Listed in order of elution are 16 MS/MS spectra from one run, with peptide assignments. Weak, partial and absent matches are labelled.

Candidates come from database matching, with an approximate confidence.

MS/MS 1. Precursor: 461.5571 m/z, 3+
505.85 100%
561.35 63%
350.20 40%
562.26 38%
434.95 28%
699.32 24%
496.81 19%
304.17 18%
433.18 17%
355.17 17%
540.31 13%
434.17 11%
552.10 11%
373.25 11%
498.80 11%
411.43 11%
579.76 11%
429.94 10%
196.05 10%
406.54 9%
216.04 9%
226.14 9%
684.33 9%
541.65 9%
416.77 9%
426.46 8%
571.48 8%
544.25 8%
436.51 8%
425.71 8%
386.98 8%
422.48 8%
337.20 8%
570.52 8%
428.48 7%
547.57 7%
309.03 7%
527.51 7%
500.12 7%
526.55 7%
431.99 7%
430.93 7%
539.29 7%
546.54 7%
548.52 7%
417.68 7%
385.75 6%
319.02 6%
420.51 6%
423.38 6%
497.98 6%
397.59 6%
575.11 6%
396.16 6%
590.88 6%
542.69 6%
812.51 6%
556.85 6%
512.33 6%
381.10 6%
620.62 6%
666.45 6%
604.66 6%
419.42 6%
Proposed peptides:
1. [Formyl]-SKEPTIHEEER (confidence 75%)
2. S[Formyl]KEPTIHEEER (confidence 10%)
3. something else (confidence 15%)
The fragments leave the site open.
Ion assignments for the first candidate:
  304.17 y2
  433.18 y3
  562.26 y4
  699.32 y5
  350.20 y5^2
  812.51 y6
  505.85 y8^2
  373.25 b3
  684.33 b6
  411.43 b7^2
  540.31 b9^2
  544.25 y4-H2O
  496.81 y8-H2O^2
  561.35 y9-H2O^2
  226.14 b2-H2O
  355.17 b3-H2O
  216.04 a2

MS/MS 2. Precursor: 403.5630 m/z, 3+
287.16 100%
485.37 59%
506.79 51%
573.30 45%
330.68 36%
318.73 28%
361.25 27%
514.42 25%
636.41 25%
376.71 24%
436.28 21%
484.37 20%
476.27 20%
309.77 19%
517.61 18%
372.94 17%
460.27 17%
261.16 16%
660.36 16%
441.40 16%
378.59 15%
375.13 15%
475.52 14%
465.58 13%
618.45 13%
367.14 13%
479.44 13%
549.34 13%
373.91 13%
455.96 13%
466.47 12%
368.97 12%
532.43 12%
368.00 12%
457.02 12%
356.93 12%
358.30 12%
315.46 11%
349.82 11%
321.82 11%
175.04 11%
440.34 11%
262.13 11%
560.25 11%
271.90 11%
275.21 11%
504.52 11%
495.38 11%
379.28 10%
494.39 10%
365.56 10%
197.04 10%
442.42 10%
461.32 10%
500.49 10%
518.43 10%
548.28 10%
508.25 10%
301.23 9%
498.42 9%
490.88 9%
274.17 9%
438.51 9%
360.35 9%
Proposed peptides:
1. KH[Carbamidomethyl]LLSPDVSR (confidence 30%)
2. [Carbamidomethyl]-KHLLSPDVSR (confidence 25%)
3. K[Carbamidomethyl]HLLSPDVSR (confidence 20%)
4. something else (confidence 25%)
The fragments leave the site open.
Ion assignments for the first candidate:
  175.04 y1
  262.13 y2
  361.25 y3
  476.27 y4
  573.30 y5
  287.16 y5^2
  660.36 y6
  330.68 y6^2
  436.28 b3
  549.34 b4
  636.41 b5
  318.73 b5^2

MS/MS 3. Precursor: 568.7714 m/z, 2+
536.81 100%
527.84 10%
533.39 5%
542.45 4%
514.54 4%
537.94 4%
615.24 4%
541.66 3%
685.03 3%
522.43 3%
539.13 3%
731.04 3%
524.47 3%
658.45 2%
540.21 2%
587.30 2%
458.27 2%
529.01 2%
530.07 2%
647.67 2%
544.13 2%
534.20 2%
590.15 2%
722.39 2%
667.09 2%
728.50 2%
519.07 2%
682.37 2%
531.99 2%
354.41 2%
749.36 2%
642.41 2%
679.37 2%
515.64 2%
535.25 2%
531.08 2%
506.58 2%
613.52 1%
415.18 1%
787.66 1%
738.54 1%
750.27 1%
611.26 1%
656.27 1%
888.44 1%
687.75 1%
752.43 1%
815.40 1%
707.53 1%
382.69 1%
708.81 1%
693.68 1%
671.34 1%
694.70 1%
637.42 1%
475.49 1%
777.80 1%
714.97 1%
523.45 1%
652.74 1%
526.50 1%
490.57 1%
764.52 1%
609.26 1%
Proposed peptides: unassigned

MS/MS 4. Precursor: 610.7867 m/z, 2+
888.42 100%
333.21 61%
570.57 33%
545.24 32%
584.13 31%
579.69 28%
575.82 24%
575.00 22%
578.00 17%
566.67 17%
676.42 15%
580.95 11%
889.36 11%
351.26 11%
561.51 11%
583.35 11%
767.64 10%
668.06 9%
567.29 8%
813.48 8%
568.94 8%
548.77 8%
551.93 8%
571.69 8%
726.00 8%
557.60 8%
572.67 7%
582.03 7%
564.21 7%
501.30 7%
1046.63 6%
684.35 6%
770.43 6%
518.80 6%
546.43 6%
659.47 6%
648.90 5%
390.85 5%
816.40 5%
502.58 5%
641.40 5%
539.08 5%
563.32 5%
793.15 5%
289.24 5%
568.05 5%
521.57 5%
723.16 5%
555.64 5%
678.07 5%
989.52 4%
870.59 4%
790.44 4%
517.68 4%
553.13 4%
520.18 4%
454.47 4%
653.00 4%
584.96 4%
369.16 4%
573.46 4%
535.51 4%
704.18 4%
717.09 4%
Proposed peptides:
1. [Formyl]-YAQERPDTGR (confidence 80%)
2. something else (confidence 20%)
Ion assignments:
  333.21 y3
  545.24 y5
  351.26 y6^2
  520.18 b4
  676.42 b5
  888.42 b7
  989.52 b8
  1046.63 b9
  684.35 y6-NH3
  813.48 y7-NH3
  546.43 y5 M+1
  889.36 b7 M+1

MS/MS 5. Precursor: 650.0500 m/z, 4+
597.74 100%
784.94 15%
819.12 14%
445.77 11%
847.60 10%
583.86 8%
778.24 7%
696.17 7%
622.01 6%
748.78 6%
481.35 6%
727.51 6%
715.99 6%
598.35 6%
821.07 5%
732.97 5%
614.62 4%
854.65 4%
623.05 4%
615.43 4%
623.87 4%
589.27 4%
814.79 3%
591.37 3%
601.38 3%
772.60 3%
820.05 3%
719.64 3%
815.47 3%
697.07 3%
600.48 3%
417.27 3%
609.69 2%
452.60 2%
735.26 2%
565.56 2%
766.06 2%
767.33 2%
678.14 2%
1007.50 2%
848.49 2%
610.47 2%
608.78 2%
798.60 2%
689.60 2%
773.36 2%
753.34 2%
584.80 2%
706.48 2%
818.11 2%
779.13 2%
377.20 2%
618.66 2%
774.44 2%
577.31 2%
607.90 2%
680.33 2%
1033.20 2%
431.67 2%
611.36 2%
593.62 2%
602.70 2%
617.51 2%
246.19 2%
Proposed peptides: no reliable match

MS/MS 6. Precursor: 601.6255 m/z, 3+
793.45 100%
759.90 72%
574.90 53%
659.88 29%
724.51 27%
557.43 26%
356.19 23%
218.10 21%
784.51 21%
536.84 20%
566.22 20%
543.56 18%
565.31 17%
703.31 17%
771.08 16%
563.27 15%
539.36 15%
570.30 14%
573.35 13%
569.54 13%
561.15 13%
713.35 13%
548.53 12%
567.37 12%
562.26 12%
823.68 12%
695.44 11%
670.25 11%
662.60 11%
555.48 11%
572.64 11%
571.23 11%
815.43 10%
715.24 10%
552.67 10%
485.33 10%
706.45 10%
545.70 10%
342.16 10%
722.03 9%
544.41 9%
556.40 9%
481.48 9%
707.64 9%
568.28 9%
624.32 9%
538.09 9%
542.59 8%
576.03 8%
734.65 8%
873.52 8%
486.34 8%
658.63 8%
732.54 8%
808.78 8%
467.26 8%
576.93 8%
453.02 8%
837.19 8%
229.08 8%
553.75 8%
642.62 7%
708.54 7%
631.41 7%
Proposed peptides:
1. K[Formyl]QAELDEEEKEIDAK (confidence 55%)
2. [Formyl]-KQAELDEEEKEIDAK (confidence 35%)
The fragments leave the site open.
Ion assignments for the first candidate:
  218.10 y2
  703.31 y6
  481.48 y8^2
  545.70 y9^2
  659.88 y11^2
  724.51 y12^2
  759.90 y13^2
  356.19 b3
  713.35 b6
  793.45 b13^2
  467.26 b4-H2O
  570.30 a5

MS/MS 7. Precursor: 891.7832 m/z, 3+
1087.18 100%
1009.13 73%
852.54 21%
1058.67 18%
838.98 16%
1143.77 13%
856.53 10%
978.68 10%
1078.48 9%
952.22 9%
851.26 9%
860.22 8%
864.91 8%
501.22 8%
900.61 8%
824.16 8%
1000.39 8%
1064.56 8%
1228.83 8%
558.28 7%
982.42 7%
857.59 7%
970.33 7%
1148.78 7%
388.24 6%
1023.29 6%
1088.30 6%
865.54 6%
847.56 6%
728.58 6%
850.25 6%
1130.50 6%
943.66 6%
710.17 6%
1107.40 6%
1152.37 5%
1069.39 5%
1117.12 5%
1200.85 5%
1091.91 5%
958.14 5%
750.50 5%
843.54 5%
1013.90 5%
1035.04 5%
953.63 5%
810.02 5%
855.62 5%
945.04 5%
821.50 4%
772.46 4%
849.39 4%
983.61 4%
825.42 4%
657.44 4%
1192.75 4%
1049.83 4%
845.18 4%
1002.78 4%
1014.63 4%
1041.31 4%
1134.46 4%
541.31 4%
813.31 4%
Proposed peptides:
1. [Formyl]-GSTNLGVNQAGFTLHSAVYAARPDAK (confidence 75%)
2. GS[Formyl]TNLGVNQAGFTLHSAVYAARPDAK (confidence 5%)
3. GST[Formyl]NLGVNQAGFTLHSAVYAARPDAK (confidence 5%)
4. something else (confidence 15%)
The fragments leave the site open.
Species: Mus musculus
Ion assignments for the first candidate:
  750.50 y14^2
  824.16 y15^2
  852.54 y16^2
  952.22 y18^2
  1058.67 y20^2
  1087.18 y21^2
  1143.77 y22^2
  1200.85 y23^2
  388.24 b4
  501.22 b5
  558.28 b6
  1009.13 y19^2 or b20^2
  1078.48 y21-H2O^2 or y21-NH3^2

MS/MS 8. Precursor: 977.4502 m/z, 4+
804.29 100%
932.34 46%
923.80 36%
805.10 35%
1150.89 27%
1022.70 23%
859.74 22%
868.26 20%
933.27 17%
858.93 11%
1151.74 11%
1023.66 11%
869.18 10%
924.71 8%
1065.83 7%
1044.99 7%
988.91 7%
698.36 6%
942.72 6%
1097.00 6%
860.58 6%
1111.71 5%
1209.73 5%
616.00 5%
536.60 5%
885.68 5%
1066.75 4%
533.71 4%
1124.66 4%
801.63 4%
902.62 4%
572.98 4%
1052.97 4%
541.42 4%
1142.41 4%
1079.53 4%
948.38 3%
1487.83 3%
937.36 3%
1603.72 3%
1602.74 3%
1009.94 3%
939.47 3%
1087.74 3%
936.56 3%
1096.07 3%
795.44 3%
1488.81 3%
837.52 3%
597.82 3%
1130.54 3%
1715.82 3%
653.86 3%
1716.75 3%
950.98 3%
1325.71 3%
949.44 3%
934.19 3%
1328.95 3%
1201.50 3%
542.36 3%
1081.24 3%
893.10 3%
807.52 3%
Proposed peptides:
1. YDEEGGGEEDQDYDLSQLQQPDTVEPDAIKPVGIR picked at isotope +1 (confidence 30%)
2. YDEEGGGEEDQ[Deamidated]DYDLSQLQQPDTVEPDAIKPVGIR (confidence 20%)
3. YDEEGGGEEDQDYDLSQLQQ[Deamidated]PDTVEPDAIKPVGIR (confidence 15%)
4. YDEEGGGEEDQDYDLSQLQ[Deamidated]QPDTVEPDAIKPVGIR (confidence 10%)
5. something else (confidence 25%)
Ion assignments for the first candidate:
  541.42 y5
  1065.83 y10
  804.29 y15^2
  868.26 y16^2
  932.34 y17^2
  1096.07 y20^2
  1081.24 b10
  1715.82 b15
  1022.70 b18^2
  1150.89 b20^2
  948.38 b9-H2O
  949.44 b9-H2O M+1
  1066.75 y10 M+1
  1716.75 b15 M+1

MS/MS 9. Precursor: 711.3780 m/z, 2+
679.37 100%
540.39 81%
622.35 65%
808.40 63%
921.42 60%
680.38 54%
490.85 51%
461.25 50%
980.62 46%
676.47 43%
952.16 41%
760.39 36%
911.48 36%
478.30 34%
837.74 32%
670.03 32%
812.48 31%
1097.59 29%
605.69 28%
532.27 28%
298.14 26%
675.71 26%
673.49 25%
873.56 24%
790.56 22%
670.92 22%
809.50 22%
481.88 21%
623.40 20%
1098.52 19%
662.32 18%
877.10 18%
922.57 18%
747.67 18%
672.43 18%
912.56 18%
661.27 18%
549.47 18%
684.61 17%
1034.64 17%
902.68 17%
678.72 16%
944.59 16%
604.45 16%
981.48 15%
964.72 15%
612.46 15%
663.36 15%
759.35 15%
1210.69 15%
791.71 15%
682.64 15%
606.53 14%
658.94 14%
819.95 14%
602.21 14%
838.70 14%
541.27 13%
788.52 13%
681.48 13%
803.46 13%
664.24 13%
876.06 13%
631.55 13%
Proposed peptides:
1. [Formyl]-GIVYAISPDRFR (confidence 30%)
2. something else (confidence 70%)
Ion assignments:
  478.30 y3
  612.46 y10^2
  298.14 b3
  461.25 b4
  532.27 b5
  672.43 y5-H2O
  759.35 y6-H2O
  944.59 b9 or y8-NH3

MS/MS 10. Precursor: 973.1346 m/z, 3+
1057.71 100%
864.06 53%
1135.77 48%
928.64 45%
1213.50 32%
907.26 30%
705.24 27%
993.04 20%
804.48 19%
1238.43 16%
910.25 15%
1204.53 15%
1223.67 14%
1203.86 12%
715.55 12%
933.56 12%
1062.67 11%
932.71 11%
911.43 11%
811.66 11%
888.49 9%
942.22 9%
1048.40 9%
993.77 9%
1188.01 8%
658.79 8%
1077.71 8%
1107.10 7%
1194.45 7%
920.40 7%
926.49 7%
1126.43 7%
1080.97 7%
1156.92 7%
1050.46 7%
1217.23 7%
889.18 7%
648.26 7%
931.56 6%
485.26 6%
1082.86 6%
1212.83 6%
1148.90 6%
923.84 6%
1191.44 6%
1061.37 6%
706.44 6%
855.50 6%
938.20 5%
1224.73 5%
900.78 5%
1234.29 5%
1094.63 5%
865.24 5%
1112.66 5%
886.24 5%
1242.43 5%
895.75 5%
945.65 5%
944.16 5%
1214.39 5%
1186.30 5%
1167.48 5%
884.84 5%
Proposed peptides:
1. [Formyl]-LIDDYGVEEEPAELPEGTSLTVDNKR (confidence 40%)
2. something else (confidence 60%)
Ion assignments:
  932.71 y8
  864.06 y16^2
  928.64 y17^2
  993.04 y18^2
  1057.71 y19^2
  1135.77 y21^2
  1217.23 y22^2
  485.26 b4
  648.26 b5
  705.24 b6
  804.48 b7
  933.56 b8
  1062.67 b9
  993.77 b18^2
  715.55 y13^2 or y6-NH3

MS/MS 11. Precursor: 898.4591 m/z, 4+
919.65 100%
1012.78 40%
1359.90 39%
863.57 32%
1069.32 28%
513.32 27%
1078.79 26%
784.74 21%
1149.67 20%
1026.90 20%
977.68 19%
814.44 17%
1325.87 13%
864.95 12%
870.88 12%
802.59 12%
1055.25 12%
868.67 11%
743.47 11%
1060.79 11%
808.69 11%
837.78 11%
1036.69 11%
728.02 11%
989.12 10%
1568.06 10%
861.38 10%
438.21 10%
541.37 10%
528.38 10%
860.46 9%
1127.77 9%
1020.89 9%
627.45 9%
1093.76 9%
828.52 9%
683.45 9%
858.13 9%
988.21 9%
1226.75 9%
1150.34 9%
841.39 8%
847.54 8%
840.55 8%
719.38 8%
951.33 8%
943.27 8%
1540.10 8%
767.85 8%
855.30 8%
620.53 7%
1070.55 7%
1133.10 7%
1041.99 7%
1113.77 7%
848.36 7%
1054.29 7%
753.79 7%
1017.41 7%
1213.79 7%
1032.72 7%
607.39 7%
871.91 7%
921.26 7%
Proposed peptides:
1. TAGAQVVLTDQELQLWPSDLDKPSAS[Formyl]EGLPPGSR (confidence 15%)
2. TAGAQVVLTDQELQLWPSDLDKPS[Formyl]ASEGLPPGSR (confidence 15%)
3. something else (confidence 70%)
The fragments leave the site open.
Ion assignments for the first candidate:
  513.32 y5
  683.45 y7
  870.88 y17^2
  919.65 y18^2
  1012.78 y19^2
  1069.32 y20^2
  1133.10 y21^2
  951.33 y26^3
  989.12 y27^3
  1055.25 y29^3
  528.38 b6
  627.45 b7
  841.39 b9
  1213.79 b12
  1026.90 b19^2
  1540.10 b29^2

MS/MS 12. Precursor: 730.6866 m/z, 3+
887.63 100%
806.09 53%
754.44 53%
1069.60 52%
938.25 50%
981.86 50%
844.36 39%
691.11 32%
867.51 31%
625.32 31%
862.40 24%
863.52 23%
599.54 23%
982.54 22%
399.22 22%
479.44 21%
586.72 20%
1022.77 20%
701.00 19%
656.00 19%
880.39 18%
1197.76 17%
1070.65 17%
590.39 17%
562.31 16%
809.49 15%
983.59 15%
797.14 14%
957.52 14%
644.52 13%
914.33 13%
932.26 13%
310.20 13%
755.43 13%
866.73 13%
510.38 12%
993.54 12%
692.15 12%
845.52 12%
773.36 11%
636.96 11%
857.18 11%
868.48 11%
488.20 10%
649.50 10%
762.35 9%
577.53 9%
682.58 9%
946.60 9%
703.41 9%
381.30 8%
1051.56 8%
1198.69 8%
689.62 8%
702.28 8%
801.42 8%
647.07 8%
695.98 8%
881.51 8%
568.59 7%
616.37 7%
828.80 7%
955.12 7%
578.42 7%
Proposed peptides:
1. [Formyl]-SLSTYSAAALQSDLEDSLYK (confidence 40%)
2. S[Formyl]LSTYSAAALQSDLEDSLYK (confidence 40%)
3. something else (confidence 20%)
The fragments leave the site open.
Ion assignments for the first candidate:
  310.20 y2
  510.38 y4
  625.32 y5
  754.44 y6
  867.51 y7
  982.54 y8
  1069.60 y9
  1197.76 y10
  599.54 y10^2
  656.00 y11^2
  691.11 y12^2
  762.35 y14^2
  806.09 y15^2
  887.63 y16^2
  938.25 y17^2
  981.86 y18^2
  809.49 b8
  880.39 b9
  993.54 b10
  1022.77 b19^2
  1051.56 y9-H2O
  647.07 y11-H2O^2
  682.58 y12-H2O^2
  797.14 y15-H2O^2
  399.22 b4-H2O
  562.31 b5-H2O
  755.43 y6 M+1
  868.48 y7 M+1
  881.51 b9 M+1
  983.59 y8 M+1
  1070.65 y9 M+1
  1198.69 y10 M+1

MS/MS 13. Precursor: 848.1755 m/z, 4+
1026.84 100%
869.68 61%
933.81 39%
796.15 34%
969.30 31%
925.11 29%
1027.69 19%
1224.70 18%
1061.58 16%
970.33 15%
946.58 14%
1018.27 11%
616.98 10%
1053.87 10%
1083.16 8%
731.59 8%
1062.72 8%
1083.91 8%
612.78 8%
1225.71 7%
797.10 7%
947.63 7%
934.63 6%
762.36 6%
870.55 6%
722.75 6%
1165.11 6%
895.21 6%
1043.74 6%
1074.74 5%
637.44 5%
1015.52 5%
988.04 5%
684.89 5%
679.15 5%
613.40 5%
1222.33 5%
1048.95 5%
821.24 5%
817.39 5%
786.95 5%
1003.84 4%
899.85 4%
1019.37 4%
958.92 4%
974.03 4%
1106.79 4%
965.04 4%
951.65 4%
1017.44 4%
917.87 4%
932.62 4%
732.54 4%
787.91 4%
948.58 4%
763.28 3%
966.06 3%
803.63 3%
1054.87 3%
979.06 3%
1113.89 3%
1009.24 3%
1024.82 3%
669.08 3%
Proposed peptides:
1. DDSYRPIVDYIDAQFENYLQEELKIRR picked at isotope +1 (confidence 90%)
Molecular formula: C151H230N40O49; Bonds covered: 10 of 26; Species: Mus musculus
Ion assignments:
  731.59 y11^2
  796.15 y12^2
  869.68 y13^2
  933.81 y14^2
  969.30 y15^2
  1026.84 y16^2
  1083.16 y17^2
  637.44 b5
  946.58 b8
  1061.58 b9
  1224.70 b10
  616.98 y14-H2O^3
  1053.87 y25^3 or y8-H2O
  947.63 b8 M+1
  1062.72 b9 M+1
  1225.71 b10 M+1

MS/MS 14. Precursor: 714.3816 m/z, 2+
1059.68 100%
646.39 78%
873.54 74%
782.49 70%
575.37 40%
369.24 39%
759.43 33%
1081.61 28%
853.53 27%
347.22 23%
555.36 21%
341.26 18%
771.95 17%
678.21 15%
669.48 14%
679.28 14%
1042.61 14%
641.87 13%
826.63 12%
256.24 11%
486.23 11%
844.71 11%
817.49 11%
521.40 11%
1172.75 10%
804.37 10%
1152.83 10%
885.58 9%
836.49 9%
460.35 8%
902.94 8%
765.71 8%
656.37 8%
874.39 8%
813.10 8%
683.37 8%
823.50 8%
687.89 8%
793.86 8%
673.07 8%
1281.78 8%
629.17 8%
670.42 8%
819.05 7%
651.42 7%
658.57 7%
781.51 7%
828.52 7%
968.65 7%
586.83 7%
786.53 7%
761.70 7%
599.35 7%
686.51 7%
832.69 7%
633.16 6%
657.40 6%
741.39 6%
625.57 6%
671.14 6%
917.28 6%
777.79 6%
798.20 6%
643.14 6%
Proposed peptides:
1. [Formyl]-LNIWNIADIAEK (confidence 90%)
Molecular formula: C65H102N16O20; Bonds covered: 9 of 11; Species: Mus musculus
Ion assignments:
  347.22 y3
  460.35 y4
  575.37 y5
  646.39 y6
  759.43 y7
  873.54 y8
  1059.68 y9
  1172.75 y10
  586.83 y10^2
  256.24 b2
  369.24 b3
  555.36 b4
  669.48 b5
  782.49 b6
  853.53 b7
  968.65 b8
  1081.61 b9
  1281.78 b11
  741.39 y7-H2O
  1042.61 y9-NH3
  521.40 y9-H2O^2
  651.42 b5-H2O
  836.49 b7-NH3
  341.26 a3
  670.42 b5 M+1
  874.39 y8 M+1

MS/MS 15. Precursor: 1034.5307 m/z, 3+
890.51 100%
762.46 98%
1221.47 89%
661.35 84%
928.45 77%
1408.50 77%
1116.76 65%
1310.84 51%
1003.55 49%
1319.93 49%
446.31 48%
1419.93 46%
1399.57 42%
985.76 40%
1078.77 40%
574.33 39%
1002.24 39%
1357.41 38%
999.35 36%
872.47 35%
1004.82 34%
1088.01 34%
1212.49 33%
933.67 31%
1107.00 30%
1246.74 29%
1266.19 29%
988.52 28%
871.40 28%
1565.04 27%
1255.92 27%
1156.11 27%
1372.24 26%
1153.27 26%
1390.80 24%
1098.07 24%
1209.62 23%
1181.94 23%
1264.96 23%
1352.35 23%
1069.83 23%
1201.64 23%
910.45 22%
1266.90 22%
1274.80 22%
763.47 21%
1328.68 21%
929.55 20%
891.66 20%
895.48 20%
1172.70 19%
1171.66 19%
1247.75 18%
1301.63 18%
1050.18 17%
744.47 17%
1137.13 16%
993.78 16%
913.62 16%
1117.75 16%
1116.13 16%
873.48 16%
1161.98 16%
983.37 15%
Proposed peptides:
1. ASQPVAESTPAGLGAAVYE[Carbamidomethyl]EILQTSQSIAR (confidence 10%)
2. [Carbamidomethyl]-ASQPVAESTPAGLGAAVYEEILQTSQSIAR (confidence 10%)
3. ASQPVAESTPAGLGAAVYEE[Carbamidomethyl]ILQTSQSIAR (confidence 10%)
4. ASQPVAE[Carbamidomethyl]STPAGLGAAVYEEILQTSQSIAR (confidence 5%)
5. something else (confidence 65%)
The fragments leave the site open.
Ion assignments for the first candidate:
  446.31 y4
  574.33 y5
  661.35 y6
  762.46 y7
  890.51 y8
  1003.55 y9
  1116.76 y10
  1116.13 y21^2
  1274.80 y24^2
  1408.50 y27^2
  871.40 b9
  1209.62 b13
  993.78 b20^2
  1050.18 b21^2
  1221.47 b24^2
  1264.96 b25^2
  1328.68 b26^2
  1372.24 b27^2
  744.47 y7-H2O
  1319.93 b26-H2O^2
  1419.93 b28-H2O^2
  1107.00 b22^2 or y21-H2O^2
  763.47 y7 M+1
  891.66 y8 M+1
  1117.75 y10 M+1

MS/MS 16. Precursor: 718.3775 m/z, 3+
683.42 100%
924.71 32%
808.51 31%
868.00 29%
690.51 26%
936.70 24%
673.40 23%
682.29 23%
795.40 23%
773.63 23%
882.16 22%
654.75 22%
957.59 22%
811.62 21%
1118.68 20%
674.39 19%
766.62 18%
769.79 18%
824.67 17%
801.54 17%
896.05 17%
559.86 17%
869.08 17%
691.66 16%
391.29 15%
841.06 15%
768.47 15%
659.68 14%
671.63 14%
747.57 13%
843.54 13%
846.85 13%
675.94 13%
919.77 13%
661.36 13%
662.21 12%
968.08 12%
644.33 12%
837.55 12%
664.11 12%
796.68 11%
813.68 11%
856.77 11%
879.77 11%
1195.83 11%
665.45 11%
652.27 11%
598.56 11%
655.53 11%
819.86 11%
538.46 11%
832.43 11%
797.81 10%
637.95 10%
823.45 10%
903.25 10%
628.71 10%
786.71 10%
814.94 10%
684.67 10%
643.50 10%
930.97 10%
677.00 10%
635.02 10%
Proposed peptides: none found

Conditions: The study covers Mus musculus and Rattus norvegicus. Proteins were cut into peptides with trypsin. Fragment m/z values are accurate only to about 0.5.